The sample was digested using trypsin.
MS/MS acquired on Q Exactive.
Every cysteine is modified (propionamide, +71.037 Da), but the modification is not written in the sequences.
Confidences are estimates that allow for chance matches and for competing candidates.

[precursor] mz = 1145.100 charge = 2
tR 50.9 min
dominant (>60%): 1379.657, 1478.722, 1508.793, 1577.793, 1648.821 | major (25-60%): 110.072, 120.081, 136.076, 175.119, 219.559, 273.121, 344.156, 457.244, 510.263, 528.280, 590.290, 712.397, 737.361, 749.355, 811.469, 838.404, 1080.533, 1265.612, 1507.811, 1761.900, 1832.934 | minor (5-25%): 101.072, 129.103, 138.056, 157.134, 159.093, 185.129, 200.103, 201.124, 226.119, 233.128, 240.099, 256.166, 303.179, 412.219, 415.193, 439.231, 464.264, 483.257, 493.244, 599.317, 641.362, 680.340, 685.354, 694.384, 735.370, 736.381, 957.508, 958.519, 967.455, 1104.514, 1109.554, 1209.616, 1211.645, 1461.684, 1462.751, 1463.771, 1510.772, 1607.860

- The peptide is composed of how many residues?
  The peptide has 22 residues.

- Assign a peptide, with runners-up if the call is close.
  SGQALALAVVNGQLETFSAEQR
Est. probability: 0.99

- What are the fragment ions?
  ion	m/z
immonium Q	101.072
immonium F	120.081
int. AL-CO	157.134
y1	175.119
int. AL	185.129
int. QA	200.103
int. ALA	256.166
b3	273.121
y2	303.179
b4	344.156
y3-NH3	415.193
b5-H2O	439.231
b5	457.244
b6-H2O	510.263
b6	528.280
y5	590.290
b7	641.362
b8-H2O	694.384
b8	712.397
y6	737.361
b9	811.469
y7	838.404
y8	967.455
y9	1080.533
y11	1265.612
y12	1379.657
y13-NH3	1461.684
y13	1478.722
y14	1577.793
y15	1648.821
y16	1761.900
y17	1832.934

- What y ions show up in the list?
  y1, y2, y5, y6, y7, y8, y9, y11, y12, y13, y14, y15, y16 and y17.